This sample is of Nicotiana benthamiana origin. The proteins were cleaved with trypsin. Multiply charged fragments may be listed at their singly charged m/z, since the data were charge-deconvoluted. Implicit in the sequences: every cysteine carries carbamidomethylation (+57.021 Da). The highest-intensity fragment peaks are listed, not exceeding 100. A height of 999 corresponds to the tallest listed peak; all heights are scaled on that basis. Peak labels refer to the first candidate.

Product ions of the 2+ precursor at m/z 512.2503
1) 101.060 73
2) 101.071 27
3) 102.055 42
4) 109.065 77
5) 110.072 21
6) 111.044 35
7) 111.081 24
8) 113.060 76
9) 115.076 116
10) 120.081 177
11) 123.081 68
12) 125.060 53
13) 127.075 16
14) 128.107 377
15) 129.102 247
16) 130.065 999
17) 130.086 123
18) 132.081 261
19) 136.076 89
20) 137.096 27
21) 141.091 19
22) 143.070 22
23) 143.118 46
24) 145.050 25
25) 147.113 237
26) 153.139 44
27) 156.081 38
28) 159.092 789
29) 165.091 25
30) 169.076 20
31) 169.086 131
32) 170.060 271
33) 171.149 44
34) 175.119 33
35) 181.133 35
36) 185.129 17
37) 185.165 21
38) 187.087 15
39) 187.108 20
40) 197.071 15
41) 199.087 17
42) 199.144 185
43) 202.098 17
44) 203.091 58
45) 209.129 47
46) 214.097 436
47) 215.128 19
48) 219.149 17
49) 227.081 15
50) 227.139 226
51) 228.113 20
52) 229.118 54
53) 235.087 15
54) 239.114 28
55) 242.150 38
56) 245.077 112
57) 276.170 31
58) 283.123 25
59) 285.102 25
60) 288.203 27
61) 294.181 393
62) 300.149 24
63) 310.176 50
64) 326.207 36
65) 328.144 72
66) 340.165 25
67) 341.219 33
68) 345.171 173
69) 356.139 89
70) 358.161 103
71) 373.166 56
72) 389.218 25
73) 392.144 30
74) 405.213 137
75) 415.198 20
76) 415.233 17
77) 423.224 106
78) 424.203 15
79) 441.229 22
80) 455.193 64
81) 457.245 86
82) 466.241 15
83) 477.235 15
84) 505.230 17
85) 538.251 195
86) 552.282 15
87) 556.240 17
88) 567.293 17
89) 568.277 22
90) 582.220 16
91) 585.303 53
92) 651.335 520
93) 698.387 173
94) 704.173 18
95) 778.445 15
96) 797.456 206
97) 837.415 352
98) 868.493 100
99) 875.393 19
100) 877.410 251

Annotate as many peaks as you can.
y1 147.113 | y2 294.181 | y3 423.224 | y4 538.251 | y5 651.335 | y6 837.415 | b2 373.166 | y1-H2O 129.102 | y1-NH3 130.086 | y2-H2O 276.170 | y3-H2O 405.213 | a2 345.171 | internal LDE 358.161 | internal DEF 392.144 | internal WLD 415.198 | internal LDEF 505.230 | imm E 102.055 | imm F 120.081 | imm W 159.092

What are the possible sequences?
WWLDEFK
Confidence: firm, 99%
Competing matches: none in contention

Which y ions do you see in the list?
y1, y2, y3, y4, y5 and y6.